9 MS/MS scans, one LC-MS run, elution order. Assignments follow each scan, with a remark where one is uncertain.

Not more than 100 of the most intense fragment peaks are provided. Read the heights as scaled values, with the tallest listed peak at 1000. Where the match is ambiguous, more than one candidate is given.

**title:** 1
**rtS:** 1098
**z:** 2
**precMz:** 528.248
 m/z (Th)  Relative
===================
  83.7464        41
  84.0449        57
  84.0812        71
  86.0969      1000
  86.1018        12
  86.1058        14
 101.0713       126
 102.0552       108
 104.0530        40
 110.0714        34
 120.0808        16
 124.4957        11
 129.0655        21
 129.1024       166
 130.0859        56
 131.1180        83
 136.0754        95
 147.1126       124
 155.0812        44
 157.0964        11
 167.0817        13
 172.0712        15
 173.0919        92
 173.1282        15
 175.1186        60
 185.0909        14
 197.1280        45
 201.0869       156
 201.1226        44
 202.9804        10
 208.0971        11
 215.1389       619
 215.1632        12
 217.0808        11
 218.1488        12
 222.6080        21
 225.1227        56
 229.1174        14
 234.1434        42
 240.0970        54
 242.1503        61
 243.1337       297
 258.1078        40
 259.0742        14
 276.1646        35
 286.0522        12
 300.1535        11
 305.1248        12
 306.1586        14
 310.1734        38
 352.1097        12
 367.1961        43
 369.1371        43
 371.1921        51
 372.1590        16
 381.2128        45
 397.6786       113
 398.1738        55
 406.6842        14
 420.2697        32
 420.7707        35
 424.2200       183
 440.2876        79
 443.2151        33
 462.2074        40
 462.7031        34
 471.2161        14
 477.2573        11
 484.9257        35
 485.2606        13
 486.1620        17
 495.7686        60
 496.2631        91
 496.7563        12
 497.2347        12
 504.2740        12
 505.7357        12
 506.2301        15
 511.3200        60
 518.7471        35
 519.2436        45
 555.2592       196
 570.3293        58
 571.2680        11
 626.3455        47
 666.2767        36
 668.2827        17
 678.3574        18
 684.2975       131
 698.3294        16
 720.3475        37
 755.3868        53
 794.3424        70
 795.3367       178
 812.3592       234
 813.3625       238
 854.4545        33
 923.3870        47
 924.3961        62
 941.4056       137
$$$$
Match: LEQEMGGYK via the M+1 peak
Assignment confidence: confident, 99%
Runners-up: none
Annotation: 86.10 is Imm-L/I, 215.14 is a2, 243.13 is b2, 813.36 is y7 M+1, 812.36 is y7, 555.26 is y5, 424.22 is y4, 795.34 is y7-NH3, 129.10 is y1-H2O, 941.41 is y8, 684.30 is y6, 101.07 is Imm-Q, 147.11 is y1, 397.68 is y7-H2O++, 102.06 is Imm-E, 136.08 is Imm-Y, 84.08 is Imm-K-NH3, 794.34 is y7-H2O, 924.40 is y8-H2O M+1, 84.04 is Imm-E-H2O, 130.09 is y1-NH3, 225.12 is b2-H2O, 398.17 is y7-NH3++, 240.10 is int. EQ-H2O, 371.19 is b3, 923.39 is y8-H2O, 367.20 is y3, 104.05 is Imm-M, 258.11 is int. EQ, 310.17 is y2, 518.75 is precursor-H2O++, 406.68 is y7++

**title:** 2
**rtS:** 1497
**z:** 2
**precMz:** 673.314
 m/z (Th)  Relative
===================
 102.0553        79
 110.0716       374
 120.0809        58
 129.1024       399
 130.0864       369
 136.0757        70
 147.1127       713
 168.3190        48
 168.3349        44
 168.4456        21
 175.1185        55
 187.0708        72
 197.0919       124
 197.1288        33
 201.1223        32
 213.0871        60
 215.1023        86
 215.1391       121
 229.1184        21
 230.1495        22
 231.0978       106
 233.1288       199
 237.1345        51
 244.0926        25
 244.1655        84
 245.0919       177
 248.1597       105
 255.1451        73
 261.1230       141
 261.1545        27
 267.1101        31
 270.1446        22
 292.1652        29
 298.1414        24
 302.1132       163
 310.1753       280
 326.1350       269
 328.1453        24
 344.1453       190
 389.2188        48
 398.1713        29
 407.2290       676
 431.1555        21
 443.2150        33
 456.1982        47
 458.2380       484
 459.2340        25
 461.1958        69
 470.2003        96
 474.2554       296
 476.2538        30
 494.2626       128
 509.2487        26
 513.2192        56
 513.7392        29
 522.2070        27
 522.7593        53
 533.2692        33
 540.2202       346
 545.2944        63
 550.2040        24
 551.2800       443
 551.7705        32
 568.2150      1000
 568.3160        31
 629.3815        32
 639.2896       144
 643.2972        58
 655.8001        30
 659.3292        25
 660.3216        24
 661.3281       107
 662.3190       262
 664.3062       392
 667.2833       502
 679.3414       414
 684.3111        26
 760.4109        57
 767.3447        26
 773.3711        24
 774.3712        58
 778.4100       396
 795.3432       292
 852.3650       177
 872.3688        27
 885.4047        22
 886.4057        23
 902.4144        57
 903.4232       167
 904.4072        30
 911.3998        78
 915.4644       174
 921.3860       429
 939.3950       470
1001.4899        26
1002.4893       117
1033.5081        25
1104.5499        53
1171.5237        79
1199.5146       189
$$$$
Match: FN[Ammonia-loss]GEHVQGSPYK
Assignment confidence: likely, 75%
Runners-up: none
Annotation: 568.22 is b5, 147.11 is y1, 407.23 is y3, 667.28 is b6, 458.24 is y8++, 939.40 is b9, 551.28 is y5, 921.39 is b9-H2O, 679.34 is y6, 129.10 is y1-H2O, 778.41 is y7, 664.31 is precursor-H2O++, 110.07 is Imm-H, 130.09 is y1-NH3, 540.22 is a5, 795.34 is b7, 310.18 is y2, 662.32 is y6-NH3, 233.13 is int. PY-CO, 1199.51 is b11, 852.37 is b8, 245.09 is b2, 915.46 is y8, 302.11 is b3, 639.29 is a6, 261.12 is int. PY, 494.26 is y4, 661.33 is y6-H2O, 470.20 is b9++, 1171.52 is a11, 102.06 is Imm-E, 911.40 is a9, 187.07 is int. GE, 136.08 is Imm-Y, 461.20 is b9-H2O++, 120.08 is Imm-F, 522.76 is y9++, 237.13 is int. HV, 389.22 is y3-H2O, 533.27 is y5-H2O, 267.11 is int. EH, 476.25 is y4-H2O, 398.17 is b7++, 292.17 is y2-H2O, 767.34 is a7, 550.20 is b5-H2O, 431.16 is b4

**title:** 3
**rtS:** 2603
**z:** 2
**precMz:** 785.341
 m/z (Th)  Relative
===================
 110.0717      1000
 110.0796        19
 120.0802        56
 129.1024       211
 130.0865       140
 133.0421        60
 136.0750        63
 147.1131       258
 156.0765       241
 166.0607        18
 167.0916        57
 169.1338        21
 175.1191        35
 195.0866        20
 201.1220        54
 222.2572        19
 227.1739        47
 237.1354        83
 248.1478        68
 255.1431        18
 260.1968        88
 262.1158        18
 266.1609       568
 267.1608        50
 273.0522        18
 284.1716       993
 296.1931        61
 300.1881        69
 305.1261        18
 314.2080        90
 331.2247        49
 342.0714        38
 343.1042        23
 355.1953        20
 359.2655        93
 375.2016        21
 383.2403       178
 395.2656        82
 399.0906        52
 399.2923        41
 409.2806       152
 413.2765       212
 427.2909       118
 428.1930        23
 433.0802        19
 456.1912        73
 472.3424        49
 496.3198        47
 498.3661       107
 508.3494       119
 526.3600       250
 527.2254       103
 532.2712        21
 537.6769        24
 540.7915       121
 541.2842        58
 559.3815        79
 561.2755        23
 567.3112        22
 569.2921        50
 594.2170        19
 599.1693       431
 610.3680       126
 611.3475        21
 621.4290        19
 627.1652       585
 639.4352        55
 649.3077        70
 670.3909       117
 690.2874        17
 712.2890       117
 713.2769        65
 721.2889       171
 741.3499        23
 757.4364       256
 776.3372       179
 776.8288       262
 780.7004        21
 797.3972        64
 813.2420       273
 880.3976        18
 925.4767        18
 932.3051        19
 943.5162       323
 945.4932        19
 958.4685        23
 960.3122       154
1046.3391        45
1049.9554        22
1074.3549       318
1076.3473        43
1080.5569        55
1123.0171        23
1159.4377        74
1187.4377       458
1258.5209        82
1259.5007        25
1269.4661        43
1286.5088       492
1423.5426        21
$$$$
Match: C[Pyro-carbamidomethyl]EC[Carbamidomethyl]GHWFNLVHK
Assignment confidence: likely, 75%
Runners-up: none
Annotation: 110.07 is Imm-H, 284.17 is y2, 627.17 is b5, 266.16 is y2-H2O, 1286.51 is b10, 1187.44 is b9, 599.17 is a5, 943.52 is y7, 1074.35 is b8, 813.24 is b6, 776.83 is precursor-NH3++, 147.11 is y1, 757.44 is y6, 129.10 is y1-H2O, 776.34 is precursor-H2O++, 383.24 is y3, 960.31 is b7, 130.09 is y1-NH3, 610.37 is y5, 540.79 is y8++, 712.29 is b11++, 237.14 is int. VH, 1159.44 is a9, 649.31 is y10++, 133.04 is Imm-C(cam), 167.09 is int. GH-CO, 120.08 is Imm-F, 1080.56 is y8, 569.29 is y9++, 496.32 is y4, 1269.47 is b10-NH3, 537.68 is b8++, 375.20 is int. FNL, 532.27 is y8-NH3++, 195.09 is int. GH, 433.08 is b3, 594.22 is b9++, 273.05 is b2

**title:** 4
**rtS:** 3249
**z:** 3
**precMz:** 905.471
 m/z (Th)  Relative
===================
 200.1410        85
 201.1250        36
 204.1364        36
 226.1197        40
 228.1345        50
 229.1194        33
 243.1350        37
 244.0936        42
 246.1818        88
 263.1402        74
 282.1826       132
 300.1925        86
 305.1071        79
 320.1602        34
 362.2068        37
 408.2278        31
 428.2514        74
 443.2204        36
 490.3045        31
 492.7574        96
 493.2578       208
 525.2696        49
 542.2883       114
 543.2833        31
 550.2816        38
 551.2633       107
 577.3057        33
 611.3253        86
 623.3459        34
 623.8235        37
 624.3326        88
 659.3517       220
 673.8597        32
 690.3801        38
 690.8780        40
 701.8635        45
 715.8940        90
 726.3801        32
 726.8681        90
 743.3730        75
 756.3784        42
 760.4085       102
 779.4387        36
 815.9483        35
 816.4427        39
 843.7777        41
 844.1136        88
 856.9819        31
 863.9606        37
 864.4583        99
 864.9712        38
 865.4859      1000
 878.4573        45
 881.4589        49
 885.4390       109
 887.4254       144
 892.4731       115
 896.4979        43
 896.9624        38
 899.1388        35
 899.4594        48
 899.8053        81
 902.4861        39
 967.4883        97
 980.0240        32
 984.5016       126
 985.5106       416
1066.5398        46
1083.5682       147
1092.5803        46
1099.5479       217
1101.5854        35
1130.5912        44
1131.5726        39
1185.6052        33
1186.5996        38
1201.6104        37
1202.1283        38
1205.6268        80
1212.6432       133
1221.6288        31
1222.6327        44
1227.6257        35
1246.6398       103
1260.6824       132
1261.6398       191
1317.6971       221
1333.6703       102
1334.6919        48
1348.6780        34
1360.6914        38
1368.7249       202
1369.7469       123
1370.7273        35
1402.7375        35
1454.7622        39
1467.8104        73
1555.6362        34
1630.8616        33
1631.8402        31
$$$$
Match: LAKDENVDVVYVGVLNPQHYDVVK via the M+1 peak
Assignment confidence: probable, 90%
Runners-up: none
Annotation: 985.51 is y8, 1099.55 is y9, 493.26 is y8++, 1368.72 is y12, 1083.57 is b10, 1212.64 is y10, 984.50 is b9, 542.29 is b10++, 885.44 is b8, 1246.64 is b11, 760.41 is y6, 967.49 is b9-NH3, 492.76 is b9++, 246.18 is y2, 844.11 is y22+++ M+1, 743.37 is y6-NH3, 428.25 is b4, 1467.81 is y13, 899.46 is precursor-NH3+++, 1066.54 is b10-NH3, 701.86 is b13++, 843.78 is y22+++, 816.44 is y14++ M+1, 864.97 is b16++, 550.28 is y9++, 362.21 is int. VVY, 623.82 is b11++, 443.22 is b8++, 899.14 is precursor-H2O+++, 1402.74 is b13, 815.95 is y14++, 320.16 is int. YVG, 623.35 is y5, 1630.86 is y14

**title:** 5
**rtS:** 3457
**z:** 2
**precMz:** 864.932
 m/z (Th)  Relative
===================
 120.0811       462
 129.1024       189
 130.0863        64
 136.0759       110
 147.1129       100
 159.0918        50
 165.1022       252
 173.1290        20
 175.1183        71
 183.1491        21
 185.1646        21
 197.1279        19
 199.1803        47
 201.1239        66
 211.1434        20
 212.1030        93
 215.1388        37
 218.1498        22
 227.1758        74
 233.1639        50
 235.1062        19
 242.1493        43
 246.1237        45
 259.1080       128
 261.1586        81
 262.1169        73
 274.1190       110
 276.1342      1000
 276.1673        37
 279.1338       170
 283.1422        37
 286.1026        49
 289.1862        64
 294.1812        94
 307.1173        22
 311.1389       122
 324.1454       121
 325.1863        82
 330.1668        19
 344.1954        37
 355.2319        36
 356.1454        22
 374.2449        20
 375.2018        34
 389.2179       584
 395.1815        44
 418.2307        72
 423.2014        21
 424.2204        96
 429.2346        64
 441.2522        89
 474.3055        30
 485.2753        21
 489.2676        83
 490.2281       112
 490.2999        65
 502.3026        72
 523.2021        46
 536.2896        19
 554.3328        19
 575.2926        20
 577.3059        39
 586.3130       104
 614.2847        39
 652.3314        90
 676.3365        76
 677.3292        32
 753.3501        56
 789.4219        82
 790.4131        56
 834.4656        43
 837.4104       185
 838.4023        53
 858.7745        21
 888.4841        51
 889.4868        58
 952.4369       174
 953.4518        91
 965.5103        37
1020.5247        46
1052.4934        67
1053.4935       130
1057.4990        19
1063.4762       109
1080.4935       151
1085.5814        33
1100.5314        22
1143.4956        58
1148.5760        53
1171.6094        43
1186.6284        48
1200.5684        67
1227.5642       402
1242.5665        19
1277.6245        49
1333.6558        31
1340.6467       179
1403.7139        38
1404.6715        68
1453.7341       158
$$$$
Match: FQLLFQN[Deamidated]GQYAEAAK
Assignment confidence: confident, 98%
Runners-up: none
Annotation: 276.13 is b2, 389.22 is b3, 120.08 is Imm-F, 1227.56 is y11, 129.10 is y1-H2O, 837.41 is y8, 1340.65 is y12, 952.44 is y9, 1453.73 is y13, 1080.49 is y10, 259.11 is b2-NH3, 136.08 is Imm-Y, 1063.48 is y10-NH3, 147.11 is y1, 652.33 is y6, 489.27 is y5, 261.16 is int. LF, 227.18 is int. LL, 418.23 is y4, 502.30 is b4, 201.12 is y2-NH3, 289.19 is y3, 130.09 is y1-NH3, 233.16 is int. LF-CO, 199.18 is int. LL-CO, 242.15 is int. QL, 614.28 is y11++, 355.23 is int. QLL, 474.31 is a4, 218.15 is y2, 485.28 is b4-NH3, 374.24 is int. LLF, 235.11 is int. YA

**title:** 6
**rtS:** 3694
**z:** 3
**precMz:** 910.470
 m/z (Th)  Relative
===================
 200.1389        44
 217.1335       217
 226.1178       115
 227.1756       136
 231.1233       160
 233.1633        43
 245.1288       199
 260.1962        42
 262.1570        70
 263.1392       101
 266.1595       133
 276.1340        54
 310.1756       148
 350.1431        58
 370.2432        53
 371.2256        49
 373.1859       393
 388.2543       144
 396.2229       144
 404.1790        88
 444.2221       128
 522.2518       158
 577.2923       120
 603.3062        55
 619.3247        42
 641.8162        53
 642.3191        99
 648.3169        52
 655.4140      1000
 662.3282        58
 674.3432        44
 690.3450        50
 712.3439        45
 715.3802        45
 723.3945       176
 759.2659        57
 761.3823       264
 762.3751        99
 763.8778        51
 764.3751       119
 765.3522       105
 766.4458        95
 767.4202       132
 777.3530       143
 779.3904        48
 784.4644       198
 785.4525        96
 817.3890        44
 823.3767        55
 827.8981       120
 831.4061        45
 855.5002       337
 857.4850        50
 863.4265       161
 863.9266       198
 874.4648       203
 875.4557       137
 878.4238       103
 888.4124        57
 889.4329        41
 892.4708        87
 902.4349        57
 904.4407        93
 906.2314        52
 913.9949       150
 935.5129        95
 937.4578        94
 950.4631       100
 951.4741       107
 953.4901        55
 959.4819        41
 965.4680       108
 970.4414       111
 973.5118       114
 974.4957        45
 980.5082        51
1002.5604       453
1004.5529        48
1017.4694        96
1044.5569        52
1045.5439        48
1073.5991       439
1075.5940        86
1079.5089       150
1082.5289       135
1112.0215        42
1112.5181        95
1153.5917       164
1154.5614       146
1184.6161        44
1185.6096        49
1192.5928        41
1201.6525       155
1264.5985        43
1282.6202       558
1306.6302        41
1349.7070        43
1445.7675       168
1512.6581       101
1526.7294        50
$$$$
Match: KHPQLYWEAEPFQAFAEPGIQIK via the M+2 peak
Assignment confidence: confident, 99%
Runners-up: none
Annotation: 655.41 is y6, 1282.62 is b10, 1002.56 is y9, 1073.60 is y10, 373.19 is int. PFQ, 855.50 is y8, 217.13 is int. PF-CO, 245.13 is int. PF, 863.93 is b14++ M+1, 784.46 is y7, 723.39 is y13++, 1445.77 is y13, 1153.59 is b9, 863.43 is b14++, 1201.65 is y11, 388.25 is y3, 396.22 is int. PGIQ, 1082.53 is b8, 266.16 is b2, 767.42 is b6, 444.22 is int. PFQA, 827.90 is b13++, 577.29 is b9++, 764.38 is b12++ M+1, 226.12 is int. PQ, 642.32 is b10++ M+1, 766.45 is y7-H2O, 662.33 is int. PFQAFA, 953.49 is b7, 276.13 is int. FQ, 370.24 is y3-H2O, 641.82 is b10++, 763.88 is b12++, 690.35 is b11++, 1526.73 is b12, 1185.61 is y11-NH3 M+1, 371.23 is y3-NH3, 779.39 is y14-NH3++, 1184.62 is y11-NH3, 817.39 is int. PQLYWE, 1264.60 is b10-H2O, 260.20 is y2

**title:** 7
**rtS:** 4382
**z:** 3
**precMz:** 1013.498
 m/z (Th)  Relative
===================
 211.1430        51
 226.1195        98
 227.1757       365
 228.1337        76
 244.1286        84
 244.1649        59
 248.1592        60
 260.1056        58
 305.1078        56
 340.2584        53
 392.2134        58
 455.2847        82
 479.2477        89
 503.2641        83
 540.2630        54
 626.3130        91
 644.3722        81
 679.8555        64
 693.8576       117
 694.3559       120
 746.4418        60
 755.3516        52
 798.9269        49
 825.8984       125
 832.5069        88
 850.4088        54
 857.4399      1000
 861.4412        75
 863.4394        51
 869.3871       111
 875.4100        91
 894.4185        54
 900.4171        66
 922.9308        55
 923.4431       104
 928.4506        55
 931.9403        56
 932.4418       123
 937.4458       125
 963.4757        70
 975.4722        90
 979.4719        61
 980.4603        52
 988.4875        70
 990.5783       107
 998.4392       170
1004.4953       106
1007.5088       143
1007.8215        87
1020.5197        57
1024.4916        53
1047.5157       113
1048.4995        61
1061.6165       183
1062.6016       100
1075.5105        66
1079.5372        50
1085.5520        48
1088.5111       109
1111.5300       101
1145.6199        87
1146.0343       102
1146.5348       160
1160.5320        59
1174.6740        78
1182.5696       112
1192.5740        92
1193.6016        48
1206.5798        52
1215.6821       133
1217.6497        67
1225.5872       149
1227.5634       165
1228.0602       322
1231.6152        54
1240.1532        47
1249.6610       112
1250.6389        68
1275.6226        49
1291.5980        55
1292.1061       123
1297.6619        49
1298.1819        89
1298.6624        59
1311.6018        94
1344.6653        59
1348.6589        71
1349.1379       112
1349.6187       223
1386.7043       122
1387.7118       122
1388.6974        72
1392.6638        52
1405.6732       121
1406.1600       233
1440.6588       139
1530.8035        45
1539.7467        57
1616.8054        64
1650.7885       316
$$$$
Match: LIIDKYDSMIGHPIEEAIENEFSGSTK via the M+2 peak
Assignment confidence: confident, 99%
Runners-up: none
Annotation: 227.18 is b2, 1228.06 is y22++ M+1, 1650.79 is y15, 998.44 is y9, 1227.56 is y22++, 1146.53 is y21++ M+1, 1440.66 is y13, 825.90 is y15++, 937.45 is y25+++, 1292.11 is y23++ M+1, 1387.71 is b12 M+1, 1386.70 is b12, 1405.67 is y25++, 694.36 is b12++ M+1, 693.86 is b12++, 1182.57 is y11, 1249.66 is b11, 1349.14 is y24++, 869.39 is y8, 1088.51 is y20++, 1146.03 is y21++, 1111.53 is y10, 1311.60 is y12, 626.31 is y6, 479.25 is y5, 455.28 is b4, 963.48 is b17++, 979.47 is y18++, 248.16 is y2, 746.44 is b6, 392.21 is y4, 1291.60 is y23++, 922.93 is y17++, 1231.62 is b11-H2O, 894.42 is y16++, 540.26 is int. PIEEA, 340.26 is b3, 755.35 is y7, 863.44 is b15++, 1079.54 is b9, 798.93 is b14++

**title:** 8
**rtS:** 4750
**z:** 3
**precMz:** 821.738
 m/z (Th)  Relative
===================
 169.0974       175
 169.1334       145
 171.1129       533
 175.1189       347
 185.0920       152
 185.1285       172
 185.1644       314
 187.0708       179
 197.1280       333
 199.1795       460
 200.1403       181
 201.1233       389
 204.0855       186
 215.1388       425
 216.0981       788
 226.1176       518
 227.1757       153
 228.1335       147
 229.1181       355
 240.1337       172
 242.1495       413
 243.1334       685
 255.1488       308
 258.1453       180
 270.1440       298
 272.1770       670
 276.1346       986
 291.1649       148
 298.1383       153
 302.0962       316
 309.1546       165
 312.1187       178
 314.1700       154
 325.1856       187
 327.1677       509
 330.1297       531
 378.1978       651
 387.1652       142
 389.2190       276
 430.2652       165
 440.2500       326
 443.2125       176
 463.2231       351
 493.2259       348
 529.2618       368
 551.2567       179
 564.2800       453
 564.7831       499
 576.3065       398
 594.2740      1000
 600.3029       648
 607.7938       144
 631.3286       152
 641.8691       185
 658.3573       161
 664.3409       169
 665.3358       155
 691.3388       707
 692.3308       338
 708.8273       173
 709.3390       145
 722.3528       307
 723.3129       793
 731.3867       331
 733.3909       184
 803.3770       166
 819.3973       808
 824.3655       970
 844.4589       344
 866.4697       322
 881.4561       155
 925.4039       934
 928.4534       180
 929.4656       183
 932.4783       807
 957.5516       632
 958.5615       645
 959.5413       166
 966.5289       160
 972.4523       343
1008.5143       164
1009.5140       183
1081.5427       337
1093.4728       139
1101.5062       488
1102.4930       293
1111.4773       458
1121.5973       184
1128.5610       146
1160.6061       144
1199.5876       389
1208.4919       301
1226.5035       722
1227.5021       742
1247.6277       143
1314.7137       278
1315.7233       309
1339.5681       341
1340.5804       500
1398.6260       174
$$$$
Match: GISSLFQFQLLDGETTETDSSGK via the M+3 peak
Assignment confidence: confident, 99%
Runners-up: none
Annotation: 594.27 is y6, 824.37 is y8, 925.40 is y9, 723.31 is y7, 1227.50 is y12 M+1, 1226.50 is y12, 378.20 is y4, 171.11 is b2, 327.17 is b4-H2O, 1111.48 is y11, 493.23 is y5, 440.25 is b5-H2O, 302.10 is int. DGE, 1208.49 is y12-H2O, 389.22 is int. LFQ, 733.39 is b7, 1121.60 is b10, 1009.51 is b9 M+1, 258.15 is b3, 240.13 is b3-H2O, 1008.51 is b9, 291.16 is y3, 1093.47 is y11-H2O

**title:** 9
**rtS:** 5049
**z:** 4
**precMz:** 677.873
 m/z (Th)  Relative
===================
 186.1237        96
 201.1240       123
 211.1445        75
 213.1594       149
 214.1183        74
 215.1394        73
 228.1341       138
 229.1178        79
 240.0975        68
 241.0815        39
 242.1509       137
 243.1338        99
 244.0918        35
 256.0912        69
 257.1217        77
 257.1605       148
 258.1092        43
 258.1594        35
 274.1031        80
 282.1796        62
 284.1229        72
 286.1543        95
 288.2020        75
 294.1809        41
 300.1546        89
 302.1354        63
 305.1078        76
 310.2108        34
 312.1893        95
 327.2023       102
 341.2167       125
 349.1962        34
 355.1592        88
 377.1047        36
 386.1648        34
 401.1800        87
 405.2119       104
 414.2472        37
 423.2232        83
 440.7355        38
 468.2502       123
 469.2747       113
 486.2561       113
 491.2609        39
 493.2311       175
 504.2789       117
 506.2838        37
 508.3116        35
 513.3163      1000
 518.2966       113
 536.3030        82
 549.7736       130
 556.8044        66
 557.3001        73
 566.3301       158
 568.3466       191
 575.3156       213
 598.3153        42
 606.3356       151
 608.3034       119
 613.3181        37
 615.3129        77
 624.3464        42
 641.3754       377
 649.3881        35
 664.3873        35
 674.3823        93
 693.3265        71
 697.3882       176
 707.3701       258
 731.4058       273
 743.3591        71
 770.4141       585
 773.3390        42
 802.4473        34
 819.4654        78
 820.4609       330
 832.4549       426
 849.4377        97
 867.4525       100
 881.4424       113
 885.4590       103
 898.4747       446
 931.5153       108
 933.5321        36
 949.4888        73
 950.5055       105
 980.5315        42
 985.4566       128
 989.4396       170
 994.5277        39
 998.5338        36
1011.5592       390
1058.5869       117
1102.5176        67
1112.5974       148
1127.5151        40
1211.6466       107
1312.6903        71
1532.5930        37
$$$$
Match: VLQQVESTLNVLADSVLQEQPQLR via the M+1 peak
Assignment confidence: confident, 99%
Runners-up: none
Annotation: 513.32 is y4, 770.41 is y6, 898.47 is y7, 1011.56 is y8, 641.38 is y5, 568.35 is b5, 697.39 is b6, 213.16 is b2, 257.16 is y4++, 1112.60 is b10, 341.22 is b3, 469.27 is b4, 881.44 is y7-NH3, 1211.65 is b11, 885.46 is b8, 327.20 is int. LNV, 867.45 is b8-H2O, 300.15 is int. LAD, 355.16 is int. EQP, 274.10 is int. ADS, 288.20 is y2, 284.12 is int. DSV-H2O, 1312.69 is y11, 256.09 is int. ADS-H2O, 302.14 is int. DSV, 624.35 is y5-NH3, 980.53 is b9-H2O, 994.53 is y8-NH3, 440.74 is y7-H2O++, 506.28 is y8++, 998.53 is b9, 386.16 is int. QEQ

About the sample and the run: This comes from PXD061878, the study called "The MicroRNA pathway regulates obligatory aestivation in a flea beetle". The sample is from Psylliodes chrysocephalus. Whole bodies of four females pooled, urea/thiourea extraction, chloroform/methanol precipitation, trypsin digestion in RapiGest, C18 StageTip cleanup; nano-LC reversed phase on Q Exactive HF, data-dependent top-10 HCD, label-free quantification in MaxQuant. Sample details: material: whole body, adult females (pool of 4). Digestion enzyme: trypsin. Ions fragmented via HCD.